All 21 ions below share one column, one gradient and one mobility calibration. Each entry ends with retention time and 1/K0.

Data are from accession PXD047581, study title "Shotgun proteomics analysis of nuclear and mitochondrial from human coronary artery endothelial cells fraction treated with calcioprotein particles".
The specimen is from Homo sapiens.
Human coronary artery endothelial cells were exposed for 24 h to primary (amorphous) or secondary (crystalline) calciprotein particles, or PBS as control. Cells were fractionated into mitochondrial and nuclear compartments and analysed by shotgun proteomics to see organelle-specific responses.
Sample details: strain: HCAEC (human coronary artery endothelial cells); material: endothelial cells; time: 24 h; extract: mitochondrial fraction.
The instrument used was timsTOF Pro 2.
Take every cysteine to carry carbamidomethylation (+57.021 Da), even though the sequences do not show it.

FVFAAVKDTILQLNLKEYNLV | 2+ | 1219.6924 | 51.3 min | 1.383
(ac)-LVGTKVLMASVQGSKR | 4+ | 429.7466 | 20.8 min | 0.750
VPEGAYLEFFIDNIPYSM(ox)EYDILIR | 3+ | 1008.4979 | 53.8 min | 1.056
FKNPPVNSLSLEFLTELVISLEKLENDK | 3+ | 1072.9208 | 54.3 min | 1.207
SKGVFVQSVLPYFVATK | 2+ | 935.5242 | 42.7 min | 1.141
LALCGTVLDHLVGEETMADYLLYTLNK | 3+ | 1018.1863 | 52.8 min | 1.233
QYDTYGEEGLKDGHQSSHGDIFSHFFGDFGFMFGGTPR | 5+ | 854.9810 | 49.4 min | 1.019
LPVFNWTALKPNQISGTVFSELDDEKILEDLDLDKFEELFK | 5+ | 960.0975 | 53.6 min | 1.170
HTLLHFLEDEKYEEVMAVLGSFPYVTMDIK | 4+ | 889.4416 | 52.3 min | 1.093
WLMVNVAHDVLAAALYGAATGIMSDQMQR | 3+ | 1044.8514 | 53.9 min | 1.259
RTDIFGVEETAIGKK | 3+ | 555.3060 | 24.4 min | 0.851
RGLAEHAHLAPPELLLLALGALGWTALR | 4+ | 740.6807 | 53.7 min | 0.906
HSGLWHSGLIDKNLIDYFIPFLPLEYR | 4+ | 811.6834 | 52.5 min | 1.053
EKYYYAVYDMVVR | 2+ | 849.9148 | 35.8 min | 1.069
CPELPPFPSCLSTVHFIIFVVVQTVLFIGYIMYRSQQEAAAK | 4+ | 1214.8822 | 54.9 min | 1.384
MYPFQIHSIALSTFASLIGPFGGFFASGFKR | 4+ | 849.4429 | 54.0 min | 1.050
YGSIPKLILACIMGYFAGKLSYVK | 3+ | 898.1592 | 53.0 min | 1.125
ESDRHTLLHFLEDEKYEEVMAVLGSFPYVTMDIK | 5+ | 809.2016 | 51.9 min | 1.042
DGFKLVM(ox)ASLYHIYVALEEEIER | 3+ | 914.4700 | 53.9 min | 1.005
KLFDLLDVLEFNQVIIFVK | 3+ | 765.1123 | 54.4 min | 0.991
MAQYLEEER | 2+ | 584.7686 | 15.0 min | 0.907